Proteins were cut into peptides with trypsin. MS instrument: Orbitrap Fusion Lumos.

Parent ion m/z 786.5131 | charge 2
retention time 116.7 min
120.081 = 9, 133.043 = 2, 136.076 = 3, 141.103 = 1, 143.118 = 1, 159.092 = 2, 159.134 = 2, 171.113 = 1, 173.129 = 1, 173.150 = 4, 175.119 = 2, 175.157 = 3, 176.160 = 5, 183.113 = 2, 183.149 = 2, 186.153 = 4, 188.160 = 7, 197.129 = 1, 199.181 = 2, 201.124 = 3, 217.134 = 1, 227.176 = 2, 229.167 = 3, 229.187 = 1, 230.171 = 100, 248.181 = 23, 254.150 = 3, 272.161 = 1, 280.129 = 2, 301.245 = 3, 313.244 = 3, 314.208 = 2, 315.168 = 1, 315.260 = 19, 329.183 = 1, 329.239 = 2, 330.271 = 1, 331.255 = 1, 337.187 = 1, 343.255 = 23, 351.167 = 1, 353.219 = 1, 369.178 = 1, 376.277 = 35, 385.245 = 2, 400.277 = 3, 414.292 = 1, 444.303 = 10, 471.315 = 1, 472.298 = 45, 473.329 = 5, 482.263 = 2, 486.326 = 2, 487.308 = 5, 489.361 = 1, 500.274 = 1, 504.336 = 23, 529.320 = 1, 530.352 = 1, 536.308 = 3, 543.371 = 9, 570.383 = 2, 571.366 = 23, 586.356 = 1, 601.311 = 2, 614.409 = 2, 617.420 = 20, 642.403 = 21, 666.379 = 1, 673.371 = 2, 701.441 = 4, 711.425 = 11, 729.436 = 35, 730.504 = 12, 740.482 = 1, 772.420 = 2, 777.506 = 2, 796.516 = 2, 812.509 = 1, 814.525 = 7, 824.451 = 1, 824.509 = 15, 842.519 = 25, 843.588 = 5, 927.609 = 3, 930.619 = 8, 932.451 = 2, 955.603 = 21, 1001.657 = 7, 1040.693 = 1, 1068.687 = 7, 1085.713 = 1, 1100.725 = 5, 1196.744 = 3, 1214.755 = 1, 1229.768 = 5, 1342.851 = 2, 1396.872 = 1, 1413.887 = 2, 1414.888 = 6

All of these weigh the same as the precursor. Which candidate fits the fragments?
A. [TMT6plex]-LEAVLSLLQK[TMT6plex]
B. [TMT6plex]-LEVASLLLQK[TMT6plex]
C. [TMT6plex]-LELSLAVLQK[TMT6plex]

(B)

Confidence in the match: 99%
Annotated peaks:
- 376.28: y1
- 504.34: y2
- 617.42: y3
- 730.50: y4
- 843.59: y5
- 930.62: y6
- 1001.66: y7
- 1100.73: y8
- 1229.77: y9
- 343.26: b1
- 472.30: b2
- 571.37: b3
- 642.40: b4
- 729.44: b5
- 842.52: b6
- 955.60: b7
- 1068.69: b8
- 1196.74: b9
- 486.33: y2-H2O
- 487.31: y2-NH3
- 711.43: b5-H2O
- 824.51: b6-H2O
- 315.26: a1
- 444.30: a2
- 543.37: a3
- 614.41: a4
- 701.44: a5
- 814.53: a6
- 927.61: a7
- 1040.69: a8
- 777.51: parent-H2O^2
- 143.12: internal-VA-CO
- 171.11: internal-VA
- 173.13: internal-SL-CO
- 183.11: internal-SL-H2O
- 199.18: internal-LL-CO
- 201.12: internal-SL
- 227.18: internal-LL
- 254.15: internal-ASL-H2O
- 272.16: internal-ASL
- 314.21: internal-SLL
- 385.25: internal-ASLL
- 230.17: cleaved tag